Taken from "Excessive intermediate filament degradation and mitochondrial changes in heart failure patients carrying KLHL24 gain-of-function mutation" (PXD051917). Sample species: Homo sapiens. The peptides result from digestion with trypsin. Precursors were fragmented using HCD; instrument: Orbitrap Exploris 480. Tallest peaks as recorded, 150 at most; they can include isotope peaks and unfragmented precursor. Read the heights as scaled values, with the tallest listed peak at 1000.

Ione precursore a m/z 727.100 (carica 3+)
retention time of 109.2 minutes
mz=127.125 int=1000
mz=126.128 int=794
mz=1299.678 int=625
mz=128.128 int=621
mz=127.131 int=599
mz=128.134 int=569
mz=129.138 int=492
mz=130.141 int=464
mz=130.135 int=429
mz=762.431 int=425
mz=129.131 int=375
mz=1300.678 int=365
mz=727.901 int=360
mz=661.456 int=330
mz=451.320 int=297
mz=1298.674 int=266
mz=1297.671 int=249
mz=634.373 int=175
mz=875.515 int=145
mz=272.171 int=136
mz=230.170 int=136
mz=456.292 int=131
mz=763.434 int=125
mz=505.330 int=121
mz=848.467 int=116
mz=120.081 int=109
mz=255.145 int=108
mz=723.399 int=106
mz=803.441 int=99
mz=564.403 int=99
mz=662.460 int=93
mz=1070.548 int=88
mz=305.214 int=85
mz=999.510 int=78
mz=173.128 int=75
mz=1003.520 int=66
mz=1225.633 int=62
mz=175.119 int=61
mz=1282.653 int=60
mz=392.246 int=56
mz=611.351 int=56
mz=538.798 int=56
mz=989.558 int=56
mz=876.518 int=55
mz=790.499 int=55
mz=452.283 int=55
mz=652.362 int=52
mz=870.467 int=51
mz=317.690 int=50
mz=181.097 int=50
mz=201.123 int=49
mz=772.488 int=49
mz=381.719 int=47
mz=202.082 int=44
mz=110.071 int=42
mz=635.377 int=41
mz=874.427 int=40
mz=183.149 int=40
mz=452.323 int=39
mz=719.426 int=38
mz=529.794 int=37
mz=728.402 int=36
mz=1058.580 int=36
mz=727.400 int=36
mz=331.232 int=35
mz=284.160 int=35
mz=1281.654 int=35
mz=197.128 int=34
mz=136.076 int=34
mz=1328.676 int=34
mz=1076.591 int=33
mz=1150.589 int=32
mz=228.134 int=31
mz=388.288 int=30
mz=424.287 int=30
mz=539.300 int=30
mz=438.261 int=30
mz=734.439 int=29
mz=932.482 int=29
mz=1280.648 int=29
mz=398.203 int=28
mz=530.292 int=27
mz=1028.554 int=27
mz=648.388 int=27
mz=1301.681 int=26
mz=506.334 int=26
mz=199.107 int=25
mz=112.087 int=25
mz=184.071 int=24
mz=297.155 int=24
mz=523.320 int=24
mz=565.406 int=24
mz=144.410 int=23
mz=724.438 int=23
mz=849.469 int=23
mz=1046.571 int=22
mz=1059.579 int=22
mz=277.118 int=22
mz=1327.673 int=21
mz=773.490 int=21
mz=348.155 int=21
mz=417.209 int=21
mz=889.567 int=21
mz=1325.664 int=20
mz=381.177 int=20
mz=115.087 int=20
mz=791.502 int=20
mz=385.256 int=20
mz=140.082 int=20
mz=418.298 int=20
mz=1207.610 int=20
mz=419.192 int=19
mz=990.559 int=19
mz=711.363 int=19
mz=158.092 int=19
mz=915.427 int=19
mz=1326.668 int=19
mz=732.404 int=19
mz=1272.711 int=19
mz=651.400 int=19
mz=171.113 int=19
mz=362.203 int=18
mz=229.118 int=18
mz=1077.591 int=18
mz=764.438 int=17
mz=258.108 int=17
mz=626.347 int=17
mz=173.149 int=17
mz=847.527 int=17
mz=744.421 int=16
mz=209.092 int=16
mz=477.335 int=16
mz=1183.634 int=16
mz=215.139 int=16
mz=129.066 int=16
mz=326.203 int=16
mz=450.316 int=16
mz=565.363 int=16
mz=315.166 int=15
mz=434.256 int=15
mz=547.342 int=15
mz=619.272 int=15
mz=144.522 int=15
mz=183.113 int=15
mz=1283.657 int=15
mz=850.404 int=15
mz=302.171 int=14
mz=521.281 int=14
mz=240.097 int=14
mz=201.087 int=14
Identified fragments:
y1: 451.320
y2: 564.403
y3: 661.456
y3++: 331.232
y4: 790.499
y5: 889.567
b1: 392.246
b2: 505.330
b3: 634.373
b4: 762.431
b5: 875.515
b6: 989.558
b7: 1076.591
y4-H2O: 772.488
b4-H2O: 744.421
b7-H2O: 1058.580
b9-H2O: 1272.711
a2: 477.335
a4: 734.439
internal SLT-H2O: 284.160
internal INS-H2O: 297.155
internal SLT: 302.171
internal INS: 315.166
cleaved tag: 305.214
reporter: 126.128
reporter: 127.125
reporter: 127.131
reporter: 128.128
reporter: 128.134
reporter: 129.131
reporter: 129.138
reporter: 130.135
reporter: 130.141
y1 iso1: 452.323
b2 iso1: 506.334
y2 iso1: 565.406
b3 iso1: 635.377
y3 iso1: 662.460
b4 iso1: 763.434
b4 iso2: 764.438
y4-H2O iso1: 773.490
y4 iso1: 791.502
b5 iso1: 876.518
b6 iso1: 990.559
b7-H2O iso1: 1059.579
b7 iso1: 1077.591
Best candidate: [TMTpro]-SIEQINSLTVEPLK[TMTpro] [high]
Matched intensity: 59%
Backbone bonds with an ion: 12 of 13
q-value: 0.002
From protein: Titin (TTN, Q8WZ42)
Position in protein: 3873-3886
Measured neutral mass: 2178.278 Da
Stretches of unproven order: L8-T9